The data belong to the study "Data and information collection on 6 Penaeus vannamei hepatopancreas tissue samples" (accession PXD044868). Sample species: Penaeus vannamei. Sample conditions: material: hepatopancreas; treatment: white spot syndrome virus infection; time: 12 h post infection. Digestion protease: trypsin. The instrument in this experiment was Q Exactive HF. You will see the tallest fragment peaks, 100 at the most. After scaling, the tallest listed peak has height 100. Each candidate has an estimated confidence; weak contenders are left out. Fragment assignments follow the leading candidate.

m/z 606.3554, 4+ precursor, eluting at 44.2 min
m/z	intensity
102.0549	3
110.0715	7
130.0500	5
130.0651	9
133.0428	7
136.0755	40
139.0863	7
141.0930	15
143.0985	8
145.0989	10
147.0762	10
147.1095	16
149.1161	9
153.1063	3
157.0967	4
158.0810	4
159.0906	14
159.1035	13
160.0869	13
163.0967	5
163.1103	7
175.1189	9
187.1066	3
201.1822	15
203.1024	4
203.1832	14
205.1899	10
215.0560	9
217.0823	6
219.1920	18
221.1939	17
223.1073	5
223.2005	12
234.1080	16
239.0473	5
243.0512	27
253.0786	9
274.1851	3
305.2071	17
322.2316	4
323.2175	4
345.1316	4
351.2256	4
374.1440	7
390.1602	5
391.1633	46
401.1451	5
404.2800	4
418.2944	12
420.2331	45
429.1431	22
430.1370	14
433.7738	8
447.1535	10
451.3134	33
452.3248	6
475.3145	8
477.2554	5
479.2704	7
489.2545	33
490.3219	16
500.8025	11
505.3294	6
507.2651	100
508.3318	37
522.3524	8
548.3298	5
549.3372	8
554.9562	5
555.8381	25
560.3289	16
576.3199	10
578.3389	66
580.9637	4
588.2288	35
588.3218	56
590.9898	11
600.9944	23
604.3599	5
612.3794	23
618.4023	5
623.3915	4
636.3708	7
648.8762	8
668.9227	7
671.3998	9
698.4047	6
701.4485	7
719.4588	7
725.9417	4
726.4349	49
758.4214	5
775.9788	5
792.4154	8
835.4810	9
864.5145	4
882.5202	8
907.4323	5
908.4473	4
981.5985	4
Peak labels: {"451.3134": "y1 +K(+304.21)", "508.3318": "y2 +G", "671.3998": "y3 +Y", "758.4214": "y4 +S", "433.7738": "b2++ +(+304.21)-K(+304.21)E", "490.3219": "b3++ +I", "555.8381": "b4++ +M", "612.3794": "b5++ +L", "668.9227": "b6++ +L", "726.4349": "b7++ +D", "775.9788": "b8++ +V", "102.0549": "immonium E", "136.0755": "immonium Y", "305.2071": "tag ion"}
Peptide: (+304.21)-K(+304.21)EIMLLDVNSYGK(+304.21) (0.99)
Mods: an iTRAQ 8-plex tag on the N-terminus, an iTRAQ 8-plex tag on K1 and an iTRAQ 8-plex tag on K13
Formula: C88[13C]21H184N25[15N]3O30S
Error: -6.0 ppm
Bond coverage: 11 of 12
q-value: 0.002
Organism: Penaeus vannamei
Observed mass: 2421.392 Da
Peptide ends: one end was not made by the enzyme